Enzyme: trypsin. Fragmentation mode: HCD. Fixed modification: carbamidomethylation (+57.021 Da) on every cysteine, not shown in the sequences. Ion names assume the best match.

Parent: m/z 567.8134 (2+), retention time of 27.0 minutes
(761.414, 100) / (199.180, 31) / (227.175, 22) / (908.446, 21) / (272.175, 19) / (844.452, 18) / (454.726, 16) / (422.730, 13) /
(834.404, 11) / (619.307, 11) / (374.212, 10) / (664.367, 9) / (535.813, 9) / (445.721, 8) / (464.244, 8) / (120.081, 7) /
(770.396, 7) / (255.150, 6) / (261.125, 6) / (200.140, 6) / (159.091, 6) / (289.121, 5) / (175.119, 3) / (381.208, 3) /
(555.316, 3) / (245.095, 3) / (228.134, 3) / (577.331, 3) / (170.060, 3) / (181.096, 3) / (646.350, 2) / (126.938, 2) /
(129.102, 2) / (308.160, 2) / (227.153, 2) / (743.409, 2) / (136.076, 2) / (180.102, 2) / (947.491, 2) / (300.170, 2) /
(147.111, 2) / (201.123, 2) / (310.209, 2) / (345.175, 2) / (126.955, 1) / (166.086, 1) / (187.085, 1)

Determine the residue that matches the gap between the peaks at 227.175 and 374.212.
A difference of 147.037 is observed; it matches methionine (M) with oxidation, residue mass 147.035.

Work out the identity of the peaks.
- y(1), 175.119
- a(2), 199.180
- internal SI, 201.123
- b(2), 227.175
- internal M[Oxidation]P, 245.095
- internal IM[Oxidation], 261.125
- b(3)-CH4SO, 310.209
- b(3), 374.212
- y(7)++, 381.208
- y(8)-CH4SO++, 422.730
- y(8)-H2O++, 445.721
- y(8)++, 454.726
- y(4), 464.244
- precursor-CH4SO++, 535.813
- y(5), 577.331
- y(6)-H2O, 646.350
- y(6), 664.367
- y(7)-H2O, 743.409
- y(7), 761.414
- y(8)-CH4SO, 844.452
- y(8), 908.446

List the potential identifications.
LIM[Oxidation]PSITTSR
Certainty: very strong, 99%